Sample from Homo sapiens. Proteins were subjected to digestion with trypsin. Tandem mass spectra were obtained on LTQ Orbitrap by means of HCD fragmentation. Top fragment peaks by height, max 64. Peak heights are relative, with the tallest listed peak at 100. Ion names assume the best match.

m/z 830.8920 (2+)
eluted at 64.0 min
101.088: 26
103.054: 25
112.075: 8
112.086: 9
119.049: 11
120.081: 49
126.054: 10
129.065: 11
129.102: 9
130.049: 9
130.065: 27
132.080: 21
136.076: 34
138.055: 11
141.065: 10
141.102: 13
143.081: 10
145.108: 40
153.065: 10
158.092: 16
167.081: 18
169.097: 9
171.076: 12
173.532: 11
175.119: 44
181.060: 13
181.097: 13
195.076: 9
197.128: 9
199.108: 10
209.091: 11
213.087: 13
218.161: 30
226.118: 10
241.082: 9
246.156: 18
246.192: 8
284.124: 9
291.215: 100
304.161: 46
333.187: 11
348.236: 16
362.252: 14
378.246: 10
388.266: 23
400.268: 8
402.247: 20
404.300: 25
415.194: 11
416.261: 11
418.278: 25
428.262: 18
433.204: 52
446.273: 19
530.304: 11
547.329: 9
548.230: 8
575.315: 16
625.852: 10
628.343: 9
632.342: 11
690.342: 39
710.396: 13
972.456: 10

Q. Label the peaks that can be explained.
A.
112.086 imm(R-NH3)
120.081 imm(F)
136.076 imm(Y)
145.108 intact tag
158.092 y1-NH3
175.119 y1
218.161 a1
246.156 b1
304.161 y2
333.187 b2
415.194 y3-H2O
418.278 a3
428.262 b3-H2O
433.204 y3
446.273 b3
548.230 y4
575.315 b4
690.342 b5

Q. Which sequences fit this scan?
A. [iTRAQ4plex]-TSLEDFYLDEER (very strong, 99%)